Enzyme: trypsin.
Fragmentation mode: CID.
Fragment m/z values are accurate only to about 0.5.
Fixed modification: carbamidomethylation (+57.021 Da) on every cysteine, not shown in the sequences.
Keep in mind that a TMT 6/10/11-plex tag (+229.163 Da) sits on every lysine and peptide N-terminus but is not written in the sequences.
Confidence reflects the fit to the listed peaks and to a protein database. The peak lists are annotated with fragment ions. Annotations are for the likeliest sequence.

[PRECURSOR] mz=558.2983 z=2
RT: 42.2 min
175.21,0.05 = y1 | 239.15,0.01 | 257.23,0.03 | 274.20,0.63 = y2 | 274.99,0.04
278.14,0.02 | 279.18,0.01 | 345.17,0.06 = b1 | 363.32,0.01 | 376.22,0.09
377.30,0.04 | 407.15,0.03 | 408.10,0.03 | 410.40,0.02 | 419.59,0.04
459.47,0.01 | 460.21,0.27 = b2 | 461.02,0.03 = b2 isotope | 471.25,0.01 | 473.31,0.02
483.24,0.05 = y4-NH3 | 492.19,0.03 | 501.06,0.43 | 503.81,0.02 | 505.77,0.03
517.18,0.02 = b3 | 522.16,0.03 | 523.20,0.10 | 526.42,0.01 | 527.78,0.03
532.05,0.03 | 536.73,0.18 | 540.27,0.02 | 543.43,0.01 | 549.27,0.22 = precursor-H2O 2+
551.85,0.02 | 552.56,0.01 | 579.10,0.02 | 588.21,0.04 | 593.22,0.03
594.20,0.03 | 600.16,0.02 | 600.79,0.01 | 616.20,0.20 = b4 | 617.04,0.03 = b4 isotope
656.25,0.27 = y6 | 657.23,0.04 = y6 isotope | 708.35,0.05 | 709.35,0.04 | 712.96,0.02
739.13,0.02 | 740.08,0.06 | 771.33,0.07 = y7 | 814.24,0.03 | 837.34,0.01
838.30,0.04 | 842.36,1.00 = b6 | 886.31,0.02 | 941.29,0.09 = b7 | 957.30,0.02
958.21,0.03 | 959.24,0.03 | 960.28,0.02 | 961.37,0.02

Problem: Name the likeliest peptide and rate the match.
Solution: DDGVPEVR - almost certain, 99%

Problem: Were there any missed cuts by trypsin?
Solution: Count: 0.